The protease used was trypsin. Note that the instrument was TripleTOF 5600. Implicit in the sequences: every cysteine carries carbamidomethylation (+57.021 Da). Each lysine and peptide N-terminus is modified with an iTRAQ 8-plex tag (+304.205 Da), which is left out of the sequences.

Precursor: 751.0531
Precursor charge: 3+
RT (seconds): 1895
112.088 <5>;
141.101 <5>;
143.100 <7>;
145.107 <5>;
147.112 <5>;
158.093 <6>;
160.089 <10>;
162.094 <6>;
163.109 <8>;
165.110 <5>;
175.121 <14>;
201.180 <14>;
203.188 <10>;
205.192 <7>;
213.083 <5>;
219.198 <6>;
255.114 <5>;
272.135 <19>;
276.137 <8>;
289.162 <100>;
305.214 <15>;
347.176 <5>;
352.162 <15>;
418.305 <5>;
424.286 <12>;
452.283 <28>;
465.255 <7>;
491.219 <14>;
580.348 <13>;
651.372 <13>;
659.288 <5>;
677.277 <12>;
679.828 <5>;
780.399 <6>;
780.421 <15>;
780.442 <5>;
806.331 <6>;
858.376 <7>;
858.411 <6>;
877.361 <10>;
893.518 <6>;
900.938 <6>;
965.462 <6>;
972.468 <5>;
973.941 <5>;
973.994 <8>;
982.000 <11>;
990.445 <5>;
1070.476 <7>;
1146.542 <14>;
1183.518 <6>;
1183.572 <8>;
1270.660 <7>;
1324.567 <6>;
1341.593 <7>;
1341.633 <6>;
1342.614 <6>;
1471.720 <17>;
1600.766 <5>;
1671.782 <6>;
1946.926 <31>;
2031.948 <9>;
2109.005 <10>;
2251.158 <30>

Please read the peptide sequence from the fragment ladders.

Given a precursor m/z of 751.0531 and a charge of 3+, the neutral mass equals 2250.137 Da.

From the C-terminus, the y series, with water plus one proton (19.018) as its origin:
y1 175.121: +156.103 = R
y2 289.162: +114.041 = N
y4 491.219: +202.057 = a mass that would fit D + S
y6 677.277: +186.058 = a mass that would fit A + D, or E + G
y7 806.331: +129.054 = E
y8 877.361: +71.030 = A
y9 990.445: +113.084 = L/I
y10 1146.542: +156.097 = R
y 1471.720: +325.178 = a gap, left open
y 1600.766: +129.046 = E
How far from the last y ion to MH+? 650.38 = a gap, left open

b series from the N-terminal end, starting value H+ (1.007):
b1 452.283: +451.276 = F with the terminal +304.21
b2 580.348: +128.065 = Q
b3 651.372: +71.024 = A
b4 780.421: +129.049 = E
b5 893.518: +113.097 = L/I

The complement of y 1146.542 lies 212.09 from b 893.518: a mass that would fit D + P

So far the sequence reads FQAEL{212.09}RLAE{186.058}{202.057}NR, with masses in place of the unread parts. L is written for L/I.

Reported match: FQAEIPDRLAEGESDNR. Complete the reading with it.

212.09 = PD (calculated 212.080)
186.058 = GE (calculated 186.064)
202.057 = SD (calculated 202.059)
Its calculated mass is 2250.118 Da, and the precursor gives 2250.137.

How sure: strong
Ions assigned:
- immonium R-NH3, 112.088
- y1-NH3, 158.093
- y1, 175.121
- y2-NH3, 272.135
- y2, 289.162
- cleaved tag, 305.214
- a1, 424.286
- b1, 452.283
- y4, 491.219
- b2, 580.348
- b3, 651.372
- y6, 677.277
- y12²⁺, 679.828
- b4, 780.421
- y7, 806.331
- y8, 877.361
- b5, 893.518
- b15²⁺, 982.000
- y9, 990.445
- y10, 1146.542
- y12-NH3, 1341.593
- y13, 1471.720
- y14, 1600.766
- y15, 1671.782